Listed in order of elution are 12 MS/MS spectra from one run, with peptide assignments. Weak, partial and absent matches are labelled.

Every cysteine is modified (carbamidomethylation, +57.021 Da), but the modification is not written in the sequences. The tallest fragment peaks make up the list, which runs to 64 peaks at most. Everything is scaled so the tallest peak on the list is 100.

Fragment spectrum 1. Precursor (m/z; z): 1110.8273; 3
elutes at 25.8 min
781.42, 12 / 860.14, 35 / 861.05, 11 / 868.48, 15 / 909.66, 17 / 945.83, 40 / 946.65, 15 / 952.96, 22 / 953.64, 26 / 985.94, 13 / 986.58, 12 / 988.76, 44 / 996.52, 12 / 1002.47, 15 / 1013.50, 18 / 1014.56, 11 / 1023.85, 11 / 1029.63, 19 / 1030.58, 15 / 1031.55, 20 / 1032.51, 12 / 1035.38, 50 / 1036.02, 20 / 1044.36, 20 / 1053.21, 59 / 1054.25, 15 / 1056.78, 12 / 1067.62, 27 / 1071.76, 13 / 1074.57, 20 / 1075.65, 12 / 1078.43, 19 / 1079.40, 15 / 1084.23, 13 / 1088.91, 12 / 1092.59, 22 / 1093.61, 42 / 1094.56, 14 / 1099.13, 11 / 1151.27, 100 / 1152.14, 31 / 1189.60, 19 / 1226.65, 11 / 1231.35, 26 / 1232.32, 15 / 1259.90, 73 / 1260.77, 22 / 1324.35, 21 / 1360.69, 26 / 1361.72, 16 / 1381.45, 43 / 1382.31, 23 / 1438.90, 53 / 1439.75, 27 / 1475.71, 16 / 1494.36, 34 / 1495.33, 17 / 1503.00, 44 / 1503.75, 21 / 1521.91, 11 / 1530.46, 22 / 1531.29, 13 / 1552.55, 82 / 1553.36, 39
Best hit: VQVQDNEGCPVEASVKDN[+0.9840]GNGTYSCSYVPR [0.75] / VQVQDNEGCPVEASVKDNGN[+0.9840]GTYSCSYVPR [0.20]
Fragment matches (best match): 781.42 (y6); 860.14 (y15^2); 868.48 (y7); 909.66 (y16^2); 952.96 (y17^2); 985.94 (b18^2); 988.76 (y18^2); 1002.47 (a9 or y27^3); 1013.50 (y8-H2O or b9-NH3); 1031.55 (y8); 1032.51 (y8 M+1); 1035.38 (y28^3); 1053.21 (y19^2); 1071.76 (b20^2); 1151.27 (y21^2); 1189.60 (y10); 1226.65 (b11); 1231.35 (y22^2); 1259.90 (y23^2); 1324.35 (y24^2); 1360.69 (y12); 1361.72 (y12 M+1); 1381.45 (y25^2); 1438.90 (y26^2); 1475.71 (y13); 1503.00 (y27^2); 1530.46 (b28^2); 1552.55 (y28^2)

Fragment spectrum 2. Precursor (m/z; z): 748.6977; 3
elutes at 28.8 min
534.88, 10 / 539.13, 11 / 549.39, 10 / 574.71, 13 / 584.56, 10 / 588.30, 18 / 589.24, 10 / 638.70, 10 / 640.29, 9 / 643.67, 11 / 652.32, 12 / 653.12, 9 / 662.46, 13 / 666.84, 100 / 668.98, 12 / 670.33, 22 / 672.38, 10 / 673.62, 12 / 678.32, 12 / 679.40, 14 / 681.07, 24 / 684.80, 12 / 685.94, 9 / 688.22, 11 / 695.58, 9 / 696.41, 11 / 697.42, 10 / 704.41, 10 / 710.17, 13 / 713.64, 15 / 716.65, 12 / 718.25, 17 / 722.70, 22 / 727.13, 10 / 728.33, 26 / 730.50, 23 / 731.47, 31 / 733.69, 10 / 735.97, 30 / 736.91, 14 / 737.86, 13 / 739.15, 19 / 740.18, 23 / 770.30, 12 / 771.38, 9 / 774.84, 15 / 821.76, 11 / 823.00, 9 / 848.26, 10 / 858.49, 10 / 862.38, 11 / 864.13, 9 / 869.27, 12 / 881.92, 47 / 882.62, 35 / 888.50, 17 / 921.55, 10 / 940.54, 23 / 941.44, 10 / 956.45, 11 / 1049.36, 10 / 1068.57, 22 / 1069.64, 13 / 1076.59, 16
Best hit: KSSVIM[+15.9949]EDGLVQDEFSESVK picked at isotope +1 [0.99]
Fragment matches: 539.13 (b10^2); 549.39 (y5); 584.56 (y10^2); 662.46 (b6); 696.41 (y6); 710.17 (b13^2); 727.13 (y13^2); 848.26 (b15^2); 882.62 (b16-H2O^2); 888.50 (b8-H2O); 921.55 (y16^2); 940.54 (y8); 941.44 (y8 M+1); 1068.57 (y9); 1069.64 (y9 M+1); 1076.59 (b10)

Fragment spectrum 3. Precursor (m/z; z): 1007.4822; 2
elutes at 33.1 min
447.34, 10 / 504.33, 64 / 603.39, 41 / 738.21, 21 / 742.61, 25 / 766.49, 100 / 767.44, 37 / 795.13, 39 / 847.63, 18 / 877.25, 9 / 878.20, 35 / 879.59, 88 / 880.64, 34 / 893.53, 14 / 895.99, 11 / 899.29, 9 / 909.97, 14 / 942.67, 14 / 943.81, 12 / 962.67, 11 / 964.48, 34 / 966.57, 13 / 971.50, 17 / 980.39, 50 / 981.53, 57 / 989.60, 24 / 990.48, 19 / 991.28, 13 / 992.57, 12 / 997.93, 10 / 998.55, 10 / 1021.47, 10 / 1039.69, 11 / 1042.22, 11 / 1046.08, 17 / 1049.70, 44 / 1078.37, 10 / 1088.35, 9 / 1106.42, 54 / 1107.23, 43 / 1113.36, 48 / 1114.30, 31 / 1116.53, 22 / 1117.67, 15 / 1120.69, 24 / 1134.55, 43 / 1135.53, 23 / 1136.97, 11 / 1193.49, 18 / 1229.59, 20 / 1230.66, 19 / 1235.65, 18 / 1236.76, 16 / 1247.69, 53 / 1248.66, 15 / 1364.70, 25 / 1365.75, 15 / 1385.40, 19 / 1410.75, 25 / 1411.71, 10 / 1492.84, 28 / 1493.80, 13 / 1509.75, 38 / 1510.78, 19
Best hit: EEYVQEDAGIIYVGSANR picked at isotope +1 [0.99]
Fragment matches: 447.34 (y4); 504.33 (y5); 603.39 (y6); 766.49 (y7); 767.44 (y7 M+1); 878.20 (y16^2); 879.59 (y8); 880.64 (y8 M+1); 893.53 (b7); 942.67 (y17^2); 964.48 (b8); 992.57 (y9); 997.93 (precursor-H2O^2); 1021.47 (b9); 1049.70 (y10); 1116.53 (b10-H2O); 1117.67 (b10-H2O M+1); 1120.69 (y11); 1134.55 (b10); 1135.53 (b10 M+1); 1229.59 (b11-H2O); 1235.65 (y12); 1236.76 (y12 M+1); 1247.69 (b11); 1248.66 (b11 M+1); 1364.70 (y13); 1365.75 (y13 M+1); 1410.75 (b12); 1411.71 (b12 M+1); 1492.84 (y14); 1493.80 (y14 M+1); 1509.75 (b13); 1510.78 (b13 M+1)

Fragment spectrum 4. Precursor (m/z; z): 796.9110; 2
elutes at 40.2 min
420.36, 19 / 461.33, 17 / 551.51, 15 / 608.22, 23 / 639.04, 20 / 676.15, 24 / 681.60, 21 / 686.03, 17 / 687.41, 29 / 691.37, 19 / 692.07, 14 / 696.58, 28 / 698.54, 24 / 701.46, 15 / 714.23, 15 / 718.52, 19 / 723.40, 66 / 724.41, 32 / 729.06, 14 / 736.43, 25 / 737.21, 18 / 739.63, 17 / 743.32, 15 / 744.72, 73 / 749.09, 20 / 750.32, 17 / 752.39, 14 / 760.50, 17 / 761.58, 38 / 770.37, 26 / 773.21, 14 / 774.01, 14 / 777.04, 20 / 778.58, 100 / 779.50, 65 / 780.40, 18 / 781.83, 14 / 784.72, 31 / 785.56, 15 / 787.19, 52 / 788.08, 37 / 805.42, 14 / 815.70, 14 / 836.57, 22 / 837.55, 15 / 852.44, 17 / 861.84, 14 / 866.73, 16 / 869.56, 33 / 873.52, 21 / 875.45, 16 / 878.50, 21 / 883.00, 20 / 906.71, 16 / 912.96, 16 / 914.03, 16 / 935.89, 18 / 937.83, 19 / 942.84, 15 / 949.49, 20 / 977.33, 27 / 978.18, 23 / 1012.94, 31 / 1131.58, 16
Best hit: AEVTNQLIDFQWK picked at isotope +1 [0.98]
Fragment matches: 461.33 (y3); 608.22 (y4); 696.58 (y11^2); 723.40 (y5); 724.41 (y5 M+1); 787.19 (precursor-H2O^2); 836.57 (y6); 837.55 (y6 M+1); 852.44 (b8-NH3); 869.56 (b8); 949.49 (y7); 1131.58 (b10)

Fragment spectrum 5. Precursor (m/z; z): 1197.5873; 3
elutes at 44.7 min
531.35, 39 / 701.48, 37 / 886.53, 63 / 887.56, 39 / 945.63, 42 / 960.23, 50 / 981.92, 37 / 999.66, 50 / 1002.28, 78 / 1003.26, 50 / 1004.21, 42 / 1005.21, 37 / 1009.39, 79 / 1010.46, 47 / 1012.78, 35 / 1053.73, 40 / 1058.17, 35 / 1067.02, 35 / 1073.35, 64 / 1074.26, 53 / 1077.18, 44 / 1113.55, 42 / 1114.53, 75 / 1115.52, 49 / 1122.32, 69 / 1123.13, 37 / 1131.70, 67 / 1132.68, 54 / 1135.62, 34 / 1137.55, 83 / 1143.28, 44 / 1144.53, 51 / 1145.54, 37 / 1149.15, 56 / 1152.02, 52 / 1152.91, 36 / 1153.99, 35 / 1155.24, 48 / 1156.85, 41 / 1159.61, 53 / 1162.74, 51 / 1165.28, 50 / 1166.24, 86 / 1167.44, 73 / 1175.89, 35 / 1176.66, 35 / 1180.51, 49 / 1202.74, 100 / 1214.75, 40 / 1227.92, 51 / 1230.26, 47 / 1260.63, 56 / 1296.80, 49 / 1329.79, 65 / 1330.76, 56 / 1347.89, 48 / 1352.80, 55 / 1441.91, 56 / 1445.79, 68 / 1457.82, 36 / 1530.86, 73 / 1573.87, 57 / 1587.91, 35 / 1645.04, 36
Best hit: LRDM[+15.9949]QQTLEQWQGQFGGLQSQDLGQAVLDAGR picked at isotope +1 [0.85]
Fragment matches: 531.35 (y5); 701.48 (y7); 886.53 (y9); 887.56 (y9 M+1); 999.66 (y10); 1009.39 (y20^2); 1067.02 (b18^2); 1073.35 (y21^2); 1114.53 (y11); 1115.52 (y11 M+1); 1166.24 (y22^2); 1230.26 (y23^2); 1329.79 (y13); 1330.76 (y13 M+1); 1352.80 (b23^2); 1445.79 (b11); 1457.82 (y14); 1573.87 (b12)

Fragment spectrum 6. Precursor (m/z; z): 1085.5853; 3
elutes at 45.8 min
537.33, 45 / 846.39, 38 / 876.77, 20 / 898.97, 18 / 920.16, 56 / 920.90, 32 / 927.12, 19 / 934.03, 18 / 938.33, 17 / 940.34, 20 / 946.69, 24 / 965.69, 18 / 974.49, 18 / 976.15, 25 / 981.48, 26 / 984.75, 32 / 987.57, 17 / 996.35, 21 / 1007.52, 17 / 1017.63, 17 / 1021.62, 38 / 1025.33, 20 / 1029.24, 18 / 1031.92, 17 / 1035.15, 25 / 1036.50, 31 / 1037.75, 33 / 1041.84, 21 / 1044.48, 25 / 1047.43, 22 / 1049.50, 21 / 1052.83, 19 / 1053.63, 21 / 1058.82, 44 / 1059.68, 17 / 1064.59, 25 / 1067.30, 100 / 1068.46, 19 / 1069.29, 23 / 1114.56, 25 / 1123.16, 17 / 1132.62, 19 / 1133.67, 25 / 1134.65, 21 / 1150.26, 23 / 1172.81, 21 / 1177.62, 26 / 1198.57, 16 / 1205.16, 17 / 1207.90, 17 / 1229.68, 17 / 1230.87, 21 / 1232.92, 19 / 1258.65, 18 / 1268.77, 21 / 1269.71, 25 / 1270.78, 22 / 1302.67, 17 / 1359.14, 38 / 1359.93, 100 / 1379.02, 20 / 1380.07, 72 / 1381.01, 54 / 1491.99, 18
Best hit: no peptide assigned

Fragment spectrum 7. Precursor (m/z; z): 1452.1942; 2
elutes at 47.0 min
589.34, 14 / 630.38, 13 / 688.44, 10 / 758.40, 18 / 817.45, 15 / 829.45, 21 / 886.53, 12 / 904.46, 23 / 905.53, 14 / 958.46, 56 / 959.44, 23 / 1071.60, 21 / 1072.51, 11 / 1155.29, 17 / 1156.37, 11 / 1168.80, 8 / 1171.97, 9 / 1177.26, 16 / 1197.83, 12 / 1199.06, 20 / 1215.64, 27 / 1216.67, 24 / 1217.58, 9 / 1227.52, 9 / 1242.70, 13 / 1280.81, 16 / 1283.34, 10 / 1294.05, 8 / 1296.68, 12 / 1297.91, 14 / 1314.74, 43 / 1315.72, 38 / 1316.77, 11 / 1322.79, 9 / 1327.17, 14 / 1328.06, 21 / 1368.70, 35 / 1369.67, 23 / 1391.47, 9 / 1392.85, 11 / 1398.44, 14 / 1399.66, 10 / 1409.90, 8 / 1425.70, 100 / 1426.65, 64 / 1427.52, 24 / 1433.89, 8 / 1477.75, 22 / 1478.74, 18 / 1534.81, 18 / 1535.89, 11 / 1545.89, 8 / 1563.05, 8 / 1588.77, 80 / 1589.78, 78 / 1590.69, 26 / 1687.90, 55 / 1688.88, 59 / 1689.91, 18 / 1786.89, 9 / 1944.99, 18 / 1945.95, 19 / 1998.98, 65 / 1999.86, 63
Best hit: AAAEFVVESPDVVYGPEAIEAQYEYR picked at isotope +1 [0.99]
Fragment matches: 589.34 (b6); 630.38 (y4); 688.44 (b7); 758.40 (y5); 817.45 (b8); 829.45 (y6); 886.53 (b9-H2O); 904.46 (b9); 905.53 (b9 M+1); 958.46 (y7); 959.44 (y7 M+1); 1071.60 (y8); 1072.51 (y8 M+1); 1215.64 (b12); 1216.67 (b12 M+1); 1280.81 (y22^2); 1296.68 (b13-H2O); 1314.74 (b13); 1315.72 (b13 M+1); 1368.70 (y11); 1369.67 (y11 M+1); 1425.70 (y12); 1426.65 (y12 M+1); 1477.75 (b14); 1478.74 (b14 M+1); 1534.81 (b15); 1535.89 (b15 M+1); 1588.77 (y13); 1589.78 (y13 M+1); 1687.90 (y14); 1688.88 (y14 M+1); 1786.89 (y15); 1944.99 (b19); 1945.95 (b19 M+1); 1998.98 (y17); 1999.86 (y17 M+1)

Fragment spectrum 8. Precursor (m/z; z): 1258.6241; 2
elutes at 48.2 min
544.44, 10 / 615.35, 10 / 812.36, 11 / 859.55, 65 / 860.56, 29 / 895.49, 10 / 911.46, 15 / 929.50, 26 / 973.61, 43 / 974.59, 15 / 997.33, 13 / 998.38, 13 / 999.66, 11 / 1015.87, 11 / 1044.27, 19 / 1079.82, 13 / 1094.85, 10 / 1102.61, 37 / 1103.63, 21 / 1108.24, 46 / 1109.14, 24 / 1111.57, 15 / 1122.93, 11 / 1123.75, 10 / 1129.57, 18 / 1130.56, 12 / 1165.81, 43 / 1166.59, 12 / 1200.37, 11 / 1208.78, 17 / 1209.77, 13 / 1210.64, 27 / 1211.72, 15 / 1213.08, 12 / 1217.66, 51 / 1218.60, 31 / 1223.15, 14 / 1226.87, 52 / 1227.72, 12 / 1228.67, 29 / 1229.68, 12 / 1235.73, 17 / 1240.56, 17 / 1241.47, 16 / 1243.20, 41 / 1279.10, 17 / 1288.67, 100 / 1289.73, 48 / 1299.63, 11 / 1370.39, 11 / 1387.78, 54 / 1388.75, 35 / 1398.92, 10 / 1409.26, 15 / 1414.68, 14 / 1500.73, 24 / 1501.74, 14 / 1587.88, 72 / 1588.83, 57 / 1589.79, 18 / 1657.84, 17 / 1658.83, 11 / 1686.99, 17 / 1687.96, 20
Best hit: VSN[+0.9840]GAGPM[+15.9949]VVSLVADENPFAQGALR [0.75] / VSN[+0.9840]GAGP[+15.9949]MVVSLVADENPFAQGALR [0.10]
Fragment matches (best match): 544.44 (y5); 615.35 (y6); 812.36 (b9-H2O); 859.55 (y8); 860.56 (y8 M+1); 911.46 (b10-H2O); 929.50 (b10); 973.61 (y9); 974.59 (y9 M+1); 1015.87 (y19^2); 1044.27 (y20^2); 1079.82 (y21^2); 1102.61 (y10); 1103.63 (y10 M+1); 1108.24 (y22^2); 1111.57 (b12-H2O); 1129.57 (b12); 1130.56 (b12 M+1); 1165.81 (y23^2); 1210.64 (b13-H2O); 1211.72 (b13-H2O M+1); 1217.66 (y11); 1218.60 (y11 M+1); 1228.67 (b13); 1229.68 (b13 M+1); 1288.67 (y12); 1289.73 (y12 M+1); 1299.63 (b14); 1387.78 (y13); 1388.75 (y13 M+1); 1414.68 (b15); 1500.73 (y14); 1501.74 (y14 M+1); 1587.88 (y15); 1588.83 (y15 M+1); 1657.84 (b17); 1658.83 (b17 M+1); 1686.99 (y16); 1687.96 (y16 M+1)

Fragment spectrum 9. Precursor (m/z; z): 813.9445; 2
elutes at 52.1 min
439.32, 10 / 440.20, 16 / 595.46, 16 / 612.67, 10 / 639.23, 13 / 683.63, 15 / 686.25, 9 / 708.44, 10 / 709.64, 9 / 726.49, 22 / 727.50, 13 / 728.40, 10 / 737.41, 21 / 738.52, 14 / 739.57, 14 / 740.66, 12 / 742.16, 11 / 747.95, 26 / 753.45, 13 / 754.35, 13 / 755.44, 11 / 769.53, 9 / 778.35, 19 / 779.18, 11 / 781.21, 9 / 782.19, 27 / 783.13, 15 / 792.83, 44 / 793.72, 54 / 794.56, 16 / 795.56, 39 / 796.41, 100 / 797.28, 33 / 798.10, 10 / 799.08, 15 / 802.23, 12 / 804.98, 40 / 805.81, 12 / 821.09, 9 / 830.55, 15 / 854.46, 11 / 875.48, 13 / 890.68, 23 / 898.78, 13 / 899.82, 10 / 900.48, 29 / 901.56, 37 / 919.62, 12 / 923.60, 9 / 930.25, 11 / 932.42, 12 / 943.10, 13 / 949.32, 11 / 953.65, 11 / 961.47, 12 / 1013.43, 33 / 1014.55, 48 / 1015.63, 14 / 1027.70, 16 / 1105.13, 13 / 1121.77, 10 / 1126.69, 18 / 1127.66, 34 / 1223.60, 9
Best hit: EGSLLLLYDFGTGLK picked at isotope +1 [0.60] / SQKLGVLSSSQNGPPK [0.10]
Fragment matches (best match): 595.46 (b6-H2O); 708.44 (b7-H2O); 726.49 (b7); 727.50 (b7 M+1); 737.41 (y7); 900.48 (y8); 1013.43 (y9); 1126.69 (y10)

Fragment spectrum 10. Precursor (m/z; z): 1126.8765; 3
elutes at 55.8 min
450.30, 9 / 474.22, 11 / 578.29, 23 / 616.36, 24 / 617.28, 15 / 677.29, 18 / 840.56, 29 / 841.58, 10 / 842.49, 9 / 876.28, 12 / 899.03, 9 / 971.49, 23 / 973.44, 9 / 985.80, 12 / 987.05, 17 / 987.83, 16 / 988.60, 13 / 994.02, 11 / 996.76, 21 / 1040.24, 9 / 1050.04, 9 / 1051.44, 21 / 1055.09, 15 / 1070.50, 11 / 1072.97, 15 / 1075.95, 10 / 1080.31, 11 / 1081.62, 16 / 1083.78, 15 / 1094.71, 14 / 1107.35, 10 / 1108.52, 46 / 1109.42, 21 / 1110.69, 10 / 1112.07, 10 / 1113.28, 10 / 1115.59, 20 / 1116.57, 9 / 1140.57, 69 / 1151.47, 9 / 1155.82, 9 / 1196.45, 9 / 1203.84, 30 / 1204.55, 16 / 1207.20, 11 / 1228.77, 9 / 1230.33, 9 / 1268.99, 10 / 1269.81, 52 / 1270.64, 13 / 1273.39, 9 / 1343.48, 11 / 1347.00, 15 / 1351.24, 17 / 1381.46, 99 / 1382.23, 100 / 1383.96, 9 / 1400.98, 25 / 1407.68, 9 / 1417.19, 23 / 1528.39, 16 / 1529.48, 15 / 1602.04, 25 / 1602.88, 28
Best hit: GGLFVAAPEEPSLSSM[+15.9949]VSEEDIQFYVQQFR picked at isotope +2 [0.90] / GGLFVAAPEEPSLSSM[+15.9949]VSEEDIQ[+0.9840]FYVQQFR picked at isotope +1 [0.05]
Fragment matches (best match): 450.30 (y3); 474.22 (b5); 578.29 (y4); 616.36 (b7); 677.29 (y5); 840.56 (y6); 841.58 (y6 M+1); 971.49 (b10); 1055.09 (y17^2); 1115.59 (y8); 1116.57 (y8 M+1); 1203.84 (y20^2); 1228.77 (y9); 1381.46 (y23^2); 1528.39 (b28^2)

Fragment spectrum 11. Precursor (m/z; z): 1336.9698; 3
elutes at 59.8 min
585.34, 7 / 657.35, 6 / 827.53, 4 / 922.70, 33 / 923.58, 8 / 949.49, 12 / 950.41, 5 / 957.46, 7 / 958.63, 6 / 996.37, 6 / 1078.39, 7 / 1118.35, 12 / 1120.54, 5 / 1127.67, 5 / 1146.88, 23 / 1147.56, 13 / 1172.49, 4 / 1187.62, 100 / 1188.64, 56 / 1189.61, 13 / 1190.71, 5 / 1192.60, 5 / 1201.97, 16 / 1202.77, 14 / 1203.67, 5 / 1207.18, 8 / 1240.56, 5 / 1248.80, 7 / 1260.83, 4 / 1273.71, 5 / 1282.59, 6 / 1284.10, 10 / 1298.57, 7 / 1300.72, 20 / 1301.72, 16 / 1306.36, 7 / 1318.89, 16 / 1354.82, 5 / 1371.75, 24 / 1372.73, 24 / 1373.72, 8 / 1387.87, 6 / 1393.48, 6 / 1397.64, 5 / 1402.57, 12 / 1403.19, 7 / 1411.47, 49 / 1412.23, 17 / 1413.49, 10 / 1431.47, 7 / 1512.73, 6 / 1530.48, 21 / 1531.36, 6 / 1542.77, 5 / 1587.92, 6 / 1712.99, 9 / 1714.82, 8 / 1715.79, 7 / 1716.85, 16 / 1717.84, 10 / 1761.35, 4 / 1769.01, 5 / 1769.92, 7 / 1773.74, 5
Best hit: TLSAVSSSTDPTSYDGFGPFM[+15.9949]PGFEIIPYNDLPALER picked at isotope +1 [0.65] / TLSAVSSSTDPTSYDGFGPFMP[+15.9949]GFEIIPYNDLPALER picked at isotope +1 [0.15] / TLSAVSSSTDPTSYDGFGP[+15.9949]FMPGFEIIPYNDLPALER picked at isotope +1 [0.05]
Fragment matches (best match): 585.34 (y5); 922.70 (y16^2); 949.49 (b10); 950.41 (b10 M+1); 1118.35 (y19^2); 1146.88 (y20^2); 1147.56 (b12); 1187.62 (y10); 1188.64 (y10 M+1); 1248.80 (y22^2); 1300.72 (y11); 1301.72 (y11 M+1); 1306.36 (y23^2); 1354.82 (b26^2); 1387.87 (y24^2); 1397.64 (b14); 1411.47 (b27^2); 1431.47 (y25^2); 1512.73 (b15); 1530.48 (y27^2); 1542.77 (y13); 1587.92 (y28^2); 1716.85 (b17); 1717.84 (b17 M+1); 1769.01 (y32^2); 1773.74 (b18)

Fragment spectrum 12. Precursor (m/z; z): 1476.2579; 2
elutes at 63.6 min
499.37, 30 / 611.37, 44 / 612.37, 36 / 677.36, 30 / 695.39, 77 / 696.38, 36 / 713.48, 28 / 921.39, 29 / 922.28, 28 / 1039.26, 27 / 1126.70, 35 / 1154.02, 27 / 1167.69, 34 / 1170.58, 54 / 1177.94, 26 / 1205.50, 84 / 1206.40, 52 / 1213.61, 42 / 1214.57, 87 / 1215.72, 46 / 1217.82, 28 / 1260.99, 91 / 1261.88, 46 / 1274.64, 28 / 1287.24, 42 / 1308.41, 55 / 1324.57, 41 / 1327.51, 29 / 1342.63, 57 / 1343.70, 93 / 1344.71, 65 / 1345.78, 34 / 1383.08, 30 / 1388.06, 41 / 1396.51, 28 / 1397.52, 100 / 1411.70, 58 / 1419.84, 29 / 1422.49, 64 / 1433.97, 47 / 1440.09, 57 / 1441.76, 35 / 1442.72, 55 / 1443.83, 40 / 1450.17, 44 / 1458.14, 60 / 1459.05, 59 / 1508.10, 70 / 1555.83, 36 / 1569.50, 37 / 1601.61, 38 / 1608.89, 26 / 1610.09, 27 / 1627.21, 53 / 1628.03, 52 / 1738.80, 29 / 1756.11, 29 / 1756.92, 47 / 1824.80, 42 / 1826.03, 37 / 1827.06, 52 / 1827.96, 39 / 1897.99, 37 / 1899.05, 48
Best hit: TGPAATTLPDGAAAEALVESSEVTVIGFFK picked at isotope +2 [0.90]
Fragment matches: 499.37 (b6); 611.37 (y5); 695.39 (b8-H2O); 696.38 (b8-H2O M+1); 713.48 (b8); 1039.26 (y9); 1126.70 (y10); 1213.61 (y11); 1324.57 (b15); 1342.63 (y12); 1396.51 (y28^2); 1441.76 (y13); 1608.89 (y15-NH3)

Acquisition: Sample source (organism): Equus caballus. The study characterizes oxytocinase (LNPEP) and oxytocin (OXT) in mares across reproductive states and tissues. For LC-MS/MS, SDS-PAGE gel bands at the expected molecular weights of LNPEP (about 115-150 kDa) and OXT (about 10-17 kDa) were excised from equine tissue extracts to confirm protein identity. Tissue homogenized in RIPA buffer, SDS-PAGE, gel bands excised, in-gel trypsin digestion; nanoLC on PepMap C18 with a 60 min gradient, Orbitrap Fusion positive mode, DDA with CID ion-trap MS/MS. The protease used was trypsin. Note that the instrument was Orbitrap Fusion. Expect fragment mass errors of up to 0.5 m/z.